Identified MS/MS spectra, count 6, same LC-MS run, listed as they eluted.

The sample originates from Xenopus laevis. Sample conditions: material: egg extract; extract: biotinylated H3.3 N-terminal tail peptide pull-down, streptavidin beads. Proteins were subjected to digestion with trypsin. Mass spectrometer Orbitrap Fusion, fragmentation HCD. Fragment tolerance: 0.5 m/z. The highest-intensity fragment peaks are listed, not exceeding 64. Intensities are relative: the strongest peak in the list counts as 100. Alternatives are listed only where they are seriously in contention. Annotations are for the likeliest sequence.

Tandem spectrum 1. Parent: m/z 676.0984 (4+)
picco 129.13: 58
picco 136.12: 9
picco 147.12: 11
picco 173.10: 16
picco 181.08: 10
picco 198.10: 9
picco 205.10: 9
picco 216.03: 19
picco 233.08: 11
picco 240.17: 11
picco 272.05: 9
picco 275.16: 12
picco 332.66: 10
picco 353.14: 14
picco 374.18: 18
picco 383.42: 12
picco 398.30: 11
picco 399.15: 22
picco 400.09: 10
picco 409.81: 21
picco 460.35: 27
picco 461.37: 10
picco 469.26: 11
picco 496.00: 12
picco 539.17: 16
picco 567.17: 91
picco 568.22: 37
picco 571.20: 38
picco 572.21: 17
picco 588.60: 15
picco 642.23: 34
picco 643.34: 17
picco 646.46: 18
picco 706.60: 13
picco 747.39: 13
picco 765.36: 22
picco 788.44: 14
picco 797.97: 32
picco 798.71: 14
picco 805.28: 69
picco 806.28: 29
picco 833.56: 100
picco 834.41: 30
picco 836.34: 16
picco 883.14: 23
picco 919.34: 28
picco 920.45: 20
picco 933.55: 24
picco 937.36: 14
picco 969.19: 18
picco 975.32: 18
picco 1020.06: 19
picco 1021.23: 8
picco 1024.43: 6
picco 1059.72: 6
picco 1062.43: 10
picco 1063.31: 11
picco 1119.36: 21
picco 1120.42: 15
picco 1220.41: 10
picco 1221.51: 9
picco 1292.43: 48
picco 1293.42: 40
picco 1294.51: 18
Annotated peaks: {"y15++": 833.56, "b5": 567.17, "a1 or y1-H2O": 129.13, "y11": 1292.43, "y11 M+1": 1293.42, "b5 M+1": 568.22, "y14++": 797.97, "b9-H2O": 919.34, "y17++": 933.55, "y16++": 883.14, "b3": 399.15, "b7": 765.36, "y18++": 969.19, "b8": 836.34, "b9": 937.36, "b16-H2O++": 788.44, "b7-H2O": 747.39, "b7++": 383.42, "y2": 275.16, "b9++": 469.26, "y1": 147.12, "b6++": 332.66, "y20-NH3++": 1059.72}
Match: REIPAPTATVASSKPSMSEDELEKK - 99%
Error: +0.2 ppm

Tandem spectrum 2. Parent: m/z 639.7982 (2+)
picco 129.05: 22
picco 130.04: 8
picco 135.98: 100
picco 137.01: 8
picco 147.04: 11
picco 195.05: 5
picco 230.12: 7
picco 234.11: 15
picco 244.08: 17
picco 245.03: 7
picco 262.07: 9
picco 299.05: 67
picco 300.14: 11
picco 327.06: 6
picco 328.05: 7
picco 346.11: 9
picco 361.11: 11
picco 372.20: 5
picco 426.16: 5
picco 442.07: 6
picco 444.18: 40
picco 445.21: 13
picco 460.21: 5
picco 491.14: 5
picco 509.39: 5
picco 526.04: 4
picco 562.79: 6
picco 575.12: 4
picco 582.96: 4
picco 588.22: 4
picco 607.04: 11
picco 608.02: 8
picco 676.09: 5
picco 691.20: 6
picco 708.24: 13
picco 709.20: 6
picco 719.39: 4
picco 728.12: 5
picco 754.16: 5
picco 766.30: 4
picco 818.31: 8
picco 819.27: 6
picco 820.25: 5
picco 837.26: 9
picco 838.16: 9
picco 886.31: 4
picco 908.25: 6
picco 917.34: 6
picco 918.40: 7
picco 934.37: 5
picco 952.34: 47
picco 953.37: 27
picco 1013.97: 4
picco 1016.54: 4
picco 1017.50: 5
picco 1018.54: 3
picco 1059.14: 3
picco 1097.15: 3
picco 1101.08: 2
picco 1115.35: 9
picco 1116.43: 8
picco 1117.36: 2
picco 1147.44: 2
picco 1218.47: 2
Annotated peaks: {"a2": 299.05, "y8": 952.34, "y4": 444.18, "y8 M+1": 953.37, "y1-H2O": 129.05, "y4 M+1": 445.21, "y6": 708.24, "y1": 147.04, "y5": 607.04, "y9": 1115.35, "y7": 837.26, "b3": 442.07, "b2": 327.06, "y6 M+1": 709.20, "y6-NH3": 691.20, "y4-H2O": 426.16, "y8-H2O": 934.37}
Match: YYDETYPTVK - 99%
Error: +0.2 ppm

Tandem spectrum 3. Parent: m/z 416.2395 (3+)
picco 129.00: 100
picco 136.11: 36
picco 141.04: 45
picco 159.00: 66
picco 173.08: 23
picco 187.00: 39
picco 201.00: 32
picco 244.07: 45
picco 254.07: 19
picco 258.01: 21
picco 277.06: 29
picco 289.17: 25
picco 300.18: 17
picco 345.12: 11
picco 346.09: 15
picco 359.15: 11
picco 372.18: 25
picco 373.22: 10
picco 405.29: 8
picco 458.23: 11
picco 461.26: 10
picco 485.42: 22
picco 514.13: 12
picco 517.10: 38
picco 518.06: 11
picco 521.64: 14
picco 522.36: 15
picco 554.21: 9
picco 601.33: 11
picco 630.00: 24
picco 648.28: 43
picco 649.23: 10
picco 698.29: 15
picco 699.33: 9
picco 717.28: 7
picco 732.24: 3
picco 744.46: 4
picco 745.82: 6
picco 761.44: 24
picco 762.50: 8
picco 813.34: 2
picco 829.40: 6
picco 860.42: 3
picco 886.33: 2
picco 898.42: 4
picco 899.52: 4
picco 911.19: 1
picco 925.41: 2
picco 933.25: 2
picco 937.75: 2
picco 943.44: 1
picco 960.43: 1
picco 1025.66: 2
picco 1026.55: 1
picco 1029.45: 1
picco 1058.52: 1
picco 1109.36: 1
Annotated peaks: {"y1-H2O": 129.00, "a2": 159.00, "y2": 244.07, "y5": 648.28, "b2": 187.00, "imm. Y": 136.11, "y3": 372.18, "y6": 761.44, "y4": 485.42, "b6++": 300.18, "a4": 359.15, "y5 M+1": 649.23, "y6 M+1": 762.50, "y7": 860.42}
Match: GEEAVLYLKPK - 99%
Error: -0.2 ppm

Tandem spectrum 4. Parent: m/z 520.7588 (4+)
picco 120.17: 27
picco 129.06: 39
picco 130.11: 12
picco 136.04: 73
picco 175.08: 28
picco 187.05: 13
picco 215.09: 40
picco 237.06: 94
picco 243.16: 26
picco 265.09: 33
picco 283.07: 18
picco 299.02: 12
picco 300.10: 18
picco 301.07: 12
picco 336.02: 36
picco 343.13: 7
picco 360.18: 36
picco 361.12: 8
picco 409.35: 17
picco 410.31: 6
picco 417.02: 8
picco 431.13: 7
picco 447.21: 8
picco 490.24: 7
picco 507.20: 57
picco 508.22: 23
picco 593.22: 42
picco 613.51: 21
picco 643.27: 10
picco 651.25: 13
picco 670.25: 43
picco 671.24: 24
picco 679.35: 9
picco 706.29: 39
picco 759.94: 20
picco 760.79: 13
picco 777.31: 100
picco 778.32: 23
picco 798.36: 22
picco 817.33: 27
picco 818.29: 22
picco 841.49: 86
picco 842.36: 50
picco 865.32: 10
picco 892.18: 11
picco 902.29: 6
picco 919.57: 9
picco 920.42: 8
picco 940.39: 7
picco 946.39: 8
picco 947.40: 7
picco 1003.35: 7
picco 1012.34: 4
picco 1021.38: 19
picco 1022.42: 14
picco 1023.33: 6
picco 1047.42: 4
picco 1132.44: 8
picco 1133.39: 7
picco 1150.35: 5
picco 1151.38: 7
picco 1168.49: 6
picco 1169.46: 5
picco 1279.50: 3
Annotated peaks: {"y13++": 841.49, "imm. Y": 136.04, "y4": 507.20, "y5": 670.25, "a2": 215.09, "b12++": 706.29, "y3": 360.18, "y1": 175.08, "y6": 817.33, "imm. F": 120.17, "b2": 243.16, "y5 M+1": 671.24, "y4 M+1": 508.22, "y15+++": 613.51, "y12++": 759.94, "b3-NH3": 283.07, "b3": 300.10, "y6++": 409.35, "y15++": 919.57, "y7": 946.39, "y3 M+1": 361.12, "y3-NH3": 343.13, "y10+++": 431.13, "y4-NH3": 490.24, "y8": 1047.42}
Match: IEGVYARDETEFYFGKR - 99%
Error: -0.0 ppm

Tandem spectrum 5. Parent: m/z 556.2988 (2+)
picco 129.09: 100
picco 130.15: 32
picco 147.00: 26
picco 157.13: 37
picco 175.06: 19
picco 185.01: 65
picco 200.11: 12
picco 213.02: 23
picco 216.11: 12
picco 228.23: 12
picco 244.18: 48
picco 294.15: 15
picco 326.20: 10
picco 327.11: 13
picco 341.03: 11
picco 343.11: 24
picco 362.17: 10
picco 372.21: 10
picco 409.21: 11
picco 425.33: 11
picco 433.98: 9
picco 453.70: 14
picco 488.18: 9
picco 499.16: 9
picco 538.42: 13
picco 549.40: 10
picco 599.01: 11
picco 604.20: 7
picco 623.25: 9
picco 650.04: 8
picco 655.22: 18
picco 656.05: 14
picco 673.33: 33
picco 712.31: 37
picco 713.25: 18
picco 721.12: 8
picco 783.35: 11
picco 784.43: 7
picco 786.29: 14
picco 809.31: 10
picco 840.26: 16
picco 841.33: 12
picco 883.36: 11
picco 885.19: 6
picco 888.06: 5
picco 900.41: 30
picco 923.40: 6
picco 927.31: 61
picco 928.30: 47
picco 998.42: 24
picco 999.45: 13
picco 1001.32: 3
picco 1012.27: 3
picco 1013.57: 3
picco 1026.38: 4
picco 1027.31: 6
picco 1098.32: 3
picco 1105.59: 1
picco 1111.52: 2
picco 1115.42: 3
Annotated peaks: {"b2": 185.01, "y9": 927.31, "a3": 244.18, "a2 or y1-H2O": 157.13, "y6": 712.31, "y10": 998.42, "y1": 175.06, "y6 M+1": 713.25, "y5": 655.22, "y8": 840.26, "y10 M+1": 999.45, "y7": 783.35, "y3": 409.21, "y7 M+1": 784.43}
Match: LASGAGVFFSR - 99%
Error: +0.8 ppm

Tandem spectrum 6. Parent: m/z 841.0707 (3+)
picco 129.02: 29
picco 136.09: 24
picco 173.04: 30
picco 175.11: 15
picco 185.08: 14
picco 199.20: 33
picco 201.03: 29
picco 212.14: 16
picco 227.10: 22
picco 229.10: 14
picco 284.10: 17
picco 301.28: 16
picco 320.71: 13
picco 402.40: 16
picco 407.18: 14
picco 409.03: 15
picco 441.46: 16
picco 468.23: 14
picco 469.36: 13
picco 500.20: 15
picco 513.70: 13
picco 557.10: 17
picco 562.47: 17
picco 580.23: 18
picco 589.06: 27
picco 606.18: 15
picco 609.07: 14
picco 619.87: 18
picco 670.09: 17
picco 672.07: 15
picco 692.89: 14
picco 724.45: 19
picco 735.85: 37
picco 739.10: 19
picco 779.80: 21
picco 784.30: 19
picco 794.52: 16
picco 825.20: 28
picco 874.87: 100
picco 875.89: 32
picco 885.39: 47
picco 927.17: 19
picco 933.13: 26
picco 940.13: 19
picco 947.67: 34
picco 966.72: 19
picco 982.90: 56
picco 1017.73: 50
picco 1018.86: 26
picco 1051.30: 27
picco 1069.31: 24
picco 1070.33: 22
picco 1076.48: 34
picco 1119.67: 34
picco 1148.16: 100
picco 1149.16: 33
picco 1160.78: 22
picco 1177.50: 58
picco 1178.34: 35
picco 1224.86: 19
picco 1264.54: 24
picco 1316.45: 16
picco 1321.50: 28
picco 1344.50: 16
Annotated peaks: {"y10": 1177.50, "y18++": 982.90, "b8": 885.39, "y10 M+1": 1178.34, "y12": 1321.50, "y11": 1264.54, "b7": 784.30, "b5": 557.10, "b13": 1344.50, "b4-H2O": 468.23}
Match: LRSEALNTPSMGSPFDNTARDEL - 99%
Error: -0.5 ppm
Protein match: Procollagen galactosyltransferase 1-B (colgalt1-b, Q5U483)
Protein's organism: Xenopus laevis